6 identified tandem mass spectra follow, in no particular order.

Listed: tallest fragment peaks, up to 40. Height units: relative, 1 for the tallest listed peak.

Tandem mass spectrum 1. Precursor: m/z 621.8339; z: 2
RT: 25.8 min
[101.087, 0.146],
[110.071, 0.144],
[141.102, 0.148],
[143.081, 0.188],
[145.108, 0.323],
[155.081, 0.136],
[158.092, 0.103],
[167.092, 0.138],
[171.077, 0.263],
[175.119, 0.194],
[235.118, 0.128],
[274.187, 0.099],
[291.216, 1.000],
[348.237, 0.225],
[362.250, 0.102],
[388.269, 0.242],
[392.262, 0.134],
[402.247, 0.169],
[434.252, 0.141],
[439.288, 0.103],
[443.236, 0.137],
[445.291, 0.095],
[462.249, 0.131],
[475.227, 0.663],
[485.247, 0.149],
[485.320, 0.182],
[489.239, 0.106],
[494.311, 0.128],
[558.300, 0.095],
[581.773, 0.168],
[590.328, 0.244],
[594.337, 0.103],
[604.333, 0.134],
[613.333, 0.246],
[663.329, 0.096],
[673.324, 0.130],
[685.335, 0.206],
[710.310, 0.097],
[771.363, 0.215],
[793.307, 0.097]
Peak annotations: y_1 +K[+144.1021] 291.216, y_2 +T 392.262, b_4 475.227, y_1-NH3 274.187, y_4-NH3 604.333, cleaved tag 145.108
What it could be:
- [+144.1021]-ASGDFQTTK[+144.1021], probability 0.90

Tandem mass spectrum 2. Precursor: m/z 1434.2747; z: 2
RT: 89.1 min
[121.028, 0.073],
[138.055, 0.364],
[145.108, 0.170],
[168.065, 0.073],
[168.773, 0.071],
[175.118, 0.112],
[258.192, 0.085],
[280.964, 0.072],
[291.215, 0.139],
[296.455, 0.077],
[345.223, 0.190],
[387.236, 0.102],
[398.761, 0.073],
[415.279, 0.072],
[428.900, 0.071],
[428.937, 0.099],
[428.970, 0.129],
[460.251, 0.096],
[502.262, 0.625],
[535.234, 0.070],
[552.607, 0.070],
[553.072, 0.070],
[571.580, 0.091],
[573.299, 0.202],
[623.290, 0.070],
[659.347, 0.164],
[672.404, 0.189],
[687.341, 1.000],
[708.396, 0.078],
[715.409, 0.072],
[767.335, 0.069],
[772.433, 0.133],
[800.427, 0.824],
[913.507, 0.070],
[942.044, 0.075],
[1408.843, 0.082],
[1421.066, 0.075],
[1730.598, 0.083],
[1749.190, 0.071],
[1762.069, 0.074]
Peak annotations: y_1 +R 175.118, y_3 +AV 345.223, y_4 +D 460.251, y_6 +LV 672.404, b_1 +[+144.1021]-I 258.192, b_2 +E 387.236, b_3 +D 502.262, b_4 +A 573.299, b_5 +N 687.341, b_6 +L 800.427, b_7 +I 913.507, a_5 659.347, a_6 772.433, cleaved tag 145.108
What it could be:
- [+144.1021]-IEDANLIPPVPDDK[+144.1021]FQDLVDAVR, probability 0.99

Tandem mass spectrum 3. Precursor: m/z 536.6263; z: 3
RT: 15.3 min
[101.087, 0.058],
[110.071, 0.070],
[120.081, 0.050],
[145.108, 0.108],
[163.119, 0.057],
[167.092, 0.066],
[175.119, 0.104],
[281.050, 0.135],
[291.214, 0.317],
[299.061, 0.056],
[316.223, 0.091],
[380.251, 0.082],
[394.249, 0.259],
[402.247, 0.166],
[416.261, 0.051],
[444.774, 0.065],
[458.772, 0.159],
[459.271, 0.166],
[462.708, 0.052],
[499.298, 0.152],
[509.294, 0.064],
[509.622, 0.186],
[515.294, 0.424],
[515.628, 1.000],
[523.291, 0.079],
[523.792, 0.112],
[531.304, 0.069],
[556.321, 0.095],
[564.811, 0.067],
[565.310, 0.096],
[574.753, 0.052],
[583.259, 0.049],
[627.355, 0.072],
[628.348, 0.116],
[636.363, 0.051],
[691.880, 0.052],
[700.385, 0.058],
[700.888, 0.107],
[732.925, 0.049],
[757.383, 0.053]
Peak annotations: y_1 +R 175.119, y_3 +LQ 416.261, b_4++ 394.249, b_5++ +E 458.772, b_6++ +E 523.291, y_4-CH4SO 499.298, y_6-CH4SO 757.383, precursor-CH4SO+++ 515.294, cleaved tag 145.108, b_5++ isotope 459.271
What it could be:
- [+144.1021]-EK[+144.1021]LQEEM[+15.9949]LQR, probability 0.90

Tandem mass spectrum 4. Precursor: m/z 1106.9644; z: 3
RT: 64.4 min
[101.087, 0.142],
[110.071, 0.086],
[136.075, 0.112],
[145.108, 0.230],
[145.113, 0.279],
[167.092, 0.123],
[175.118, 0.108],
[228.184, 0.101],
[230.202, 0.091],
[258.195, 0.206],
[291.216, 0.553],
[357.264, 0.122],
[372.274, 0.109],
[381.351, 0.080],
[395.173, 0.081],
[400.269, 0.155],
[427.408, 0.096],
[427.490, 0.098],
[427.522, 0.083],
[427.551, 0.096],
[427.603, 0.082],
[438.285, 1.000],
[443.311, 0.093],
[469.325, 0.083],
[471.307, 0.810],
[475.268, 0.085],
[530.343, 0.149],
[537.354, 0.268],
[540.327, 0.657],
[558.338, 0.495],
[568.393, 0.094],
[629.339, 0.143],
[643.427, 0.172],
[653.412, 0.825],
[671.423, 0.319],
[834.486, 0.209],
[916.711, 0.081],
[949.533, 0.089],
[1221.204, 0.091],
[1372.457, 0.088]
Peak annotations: y_1 +K[+144.1021] 291.216, y_2 +F 438.285, y_3 +V 537.354, y_7 949.533, y_7++ 475.268, b_1 +[+144.1021]-L 258.195, b_2 +V 357.264, b_3 +N 471.307, b_4 +S 558.338, b_5 +L 671.423, b_6 +Y 834.486, b_4-H2O 540.327, b_5-H2O 653.412, a_1 230.202, a_3 443.311, a_4 530.343, a_5 643.427, int. VK[+144.1021] 372.274, int. K[+144.1021]PV 469.325, int. PVK[+144.1021]V 568.393, int. PDGSK[+144.1021] 629.339, imm. Y 136.075
What it could be:
- [+144.1021]-LVNSLYPDGSK[+144.1021]PVK[+144.1021]VPENPPSMVFK[+144.1021], probability 0.90

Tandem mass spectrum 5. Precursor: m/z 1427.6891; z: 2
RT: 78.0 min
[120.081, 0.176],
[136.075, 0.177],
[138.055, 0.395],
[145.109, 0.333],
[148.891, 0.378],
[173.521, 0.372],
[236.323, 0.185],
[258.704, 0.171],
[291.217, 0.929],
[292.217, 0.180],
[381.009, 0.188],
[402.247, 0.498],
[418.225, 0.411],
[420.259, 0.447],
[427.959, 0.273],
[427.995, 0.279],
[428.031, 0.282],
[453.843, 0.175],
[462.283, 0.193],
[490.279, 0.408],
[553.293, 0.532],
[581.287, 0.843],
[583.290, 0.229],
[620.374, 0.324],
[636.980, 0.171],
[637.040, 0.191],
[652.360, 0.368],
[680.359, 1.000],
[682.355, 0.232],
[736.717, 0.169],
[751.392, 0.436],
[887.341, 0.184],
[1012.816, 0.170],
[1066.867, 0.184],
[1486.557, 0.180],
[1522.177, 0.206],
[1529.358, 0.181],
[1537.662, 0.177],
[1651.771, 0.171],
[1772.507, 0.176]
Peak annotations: y_1 +K[+144.1021] 291.217, y_2 +E 420.259, y_4 +SL 620.374, b_2 +[+144.1021]-LC[+57.0215] 418.225, b_3 +Y 581.287, b_4 +V 680.359, b_5 +A 751.392, y_2-H2O 402.247, a_3 553.293, a_4 652.360, imm. F 120.081, imm. Y 136.075, cleaved tag 145.109
What it could be:
- [+144.1021]-LC[+57.0215]YVALDFEQEM[+15.9949]ATAASSSSLEK[+144.1021], probability 0.90

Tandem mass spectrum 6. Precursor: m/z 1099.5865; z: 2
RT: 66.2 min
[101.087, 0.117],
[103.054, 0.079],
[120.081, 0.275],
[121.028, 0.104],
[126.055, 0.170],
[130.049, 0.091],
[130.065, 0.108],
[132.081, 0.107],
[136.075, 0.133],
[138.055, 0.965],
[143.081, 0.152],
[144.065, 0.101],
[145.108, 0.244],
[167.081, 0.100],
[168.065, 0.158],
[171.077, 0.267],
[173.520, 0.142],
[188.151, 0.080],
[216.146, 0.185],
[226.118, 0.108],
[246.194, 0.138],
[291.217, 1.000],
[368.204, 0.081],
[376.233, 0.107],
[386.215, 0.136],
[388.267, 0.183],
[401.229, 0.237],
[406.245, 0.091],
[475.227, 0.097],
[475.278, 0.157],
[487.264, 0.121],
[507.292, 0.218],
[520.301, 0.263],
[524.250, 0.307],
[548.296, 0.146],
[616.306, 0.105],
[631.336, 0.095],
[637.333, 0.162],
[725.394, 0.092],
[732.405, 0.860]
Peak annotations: y_1 +K[+144.1021] 291.217, y_2 +D 406.245, y_3 +T 507.292, y_5 +PQ 732.405, b_1 +[+144.1021]-A 216.146, b_3 +QG 401.229, b_4 +F 548.296, b_5-H2O 631.336, a_1 188.151, a_4 520.301, imm. F 120.081
What it could be:
- [+144.1021]-AQGFTEDTIVFLPQTDK[+144.1021], probability 0.85

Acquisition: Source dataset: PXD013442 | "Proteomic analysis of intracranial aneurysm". The sample was sourced from Homo sapiens. Conditions of this sample: material: brain vessel tissue; groups in itraq mix: control and three intracranial aneurysm subgroups (pooled). The protease here was trypsin. The peptide ions were fragmented by HCD; the mass spectrometer was LTQ Orbitrap.